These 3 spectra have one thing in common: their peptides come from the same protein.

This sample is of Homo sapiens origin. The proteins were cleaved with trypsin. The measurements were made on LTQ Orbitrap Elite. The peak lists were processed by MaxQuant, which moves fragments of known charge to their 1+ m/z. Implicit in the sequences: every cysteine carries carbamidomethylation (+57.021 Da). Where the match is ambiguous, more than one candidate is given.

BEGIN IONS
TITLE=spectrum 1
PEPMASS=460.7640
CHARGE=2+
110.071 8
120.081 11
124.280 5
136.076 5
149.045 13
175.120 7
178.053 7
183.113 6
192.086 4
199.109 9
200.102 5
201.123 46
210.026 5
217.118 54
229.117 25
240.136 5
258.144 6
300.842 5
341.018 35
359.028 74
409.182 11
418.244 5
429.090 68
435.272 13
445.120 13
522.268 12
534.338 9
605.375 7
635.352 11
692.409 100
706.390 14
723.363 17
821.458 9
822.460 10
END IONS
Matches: {"VESAVIFR": "very strong, 99%"}
Identified fragments:
m/z 120.081: imm. F
m/z 175.120: y1
m/z 201.123: a2
m/z 229.117: b2
m/z 240.136: SAV-H2O internal
m/z 258.144: SAV internal
m/z 418.244: y3-NH3
m/z 435.272: y3
m/z 534.338: y4
m/z 605.375: y5
m/z 692.409: y6
m/z 821.458: y7

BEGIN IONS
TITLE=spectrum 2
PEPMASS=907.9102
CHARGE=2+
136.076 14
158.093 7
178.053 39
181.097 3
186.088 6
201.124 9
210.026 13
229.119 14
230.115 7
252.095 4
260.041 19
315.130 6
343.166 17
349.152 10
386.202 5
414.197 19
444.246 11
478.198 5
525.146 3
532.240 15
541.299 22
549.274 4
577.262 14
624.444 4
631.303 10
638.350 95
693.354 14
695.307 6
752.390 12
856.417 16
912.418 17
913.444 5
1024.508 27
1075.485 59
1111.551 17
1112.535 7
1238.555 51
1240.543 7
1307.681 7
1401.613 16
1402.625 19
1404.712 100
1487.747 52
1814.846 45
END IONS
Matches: {"VENAYYYCNPPPAEK": "very strong, 99%"}
Identified fragments:
m/z 136.076: imm. Y
m/z 158.093: NA-CO internal
m/z 186.088: NA internal
m/z 201.124: a2
m/z 229.119: b2
m/z 315.130: ENA internal
m/z 343.166: b3
m/z 349.152: NAY internal
m/z 386.202: a4
m/z 414.197: b4
m/z 444.246: y4
m/z 541.299: y5
m/z 577.262: b5
m/z 638.350: y6
m/z 752.390: y7
m/z 912.418: y8
m/z 1075.485: y9
m/z 1238.555: y10
m/z 1401.613: y11
m/z 1402.625: y11 iso1

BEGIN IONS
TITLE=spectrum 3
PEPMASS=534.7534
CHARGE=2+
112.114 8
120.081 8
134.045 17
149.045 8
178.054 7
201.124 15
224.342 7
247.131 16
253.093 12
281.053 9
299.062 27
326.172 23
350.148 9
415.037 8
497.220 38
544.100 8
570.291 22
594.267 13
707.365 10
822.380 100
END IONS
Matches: {"DHPFPIDID": "very strong, 99%"}
Identified fragments:
m/z 120.081: imm. F
m/z 134.045: y1
m/z 247.131: y2
m/z 253.093: b2
m/z 326.172: PID internal
m/z 350.148: b3
m/z 497.220: b4
m/z 570.291: PFPID internal
m/z 594.267: b5
m/z 822.380: b7

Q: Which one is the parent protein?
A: Regulator of nonsense transcripts 2 (UPF2, Q9HAU5).

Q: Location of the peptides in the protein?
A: VENAYYYCNPPPAEK (748-762), VESAVIFR (884-891), DHPFPIDID (965-973).

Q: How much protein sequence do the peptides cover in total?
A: 32/1272 residues (3%).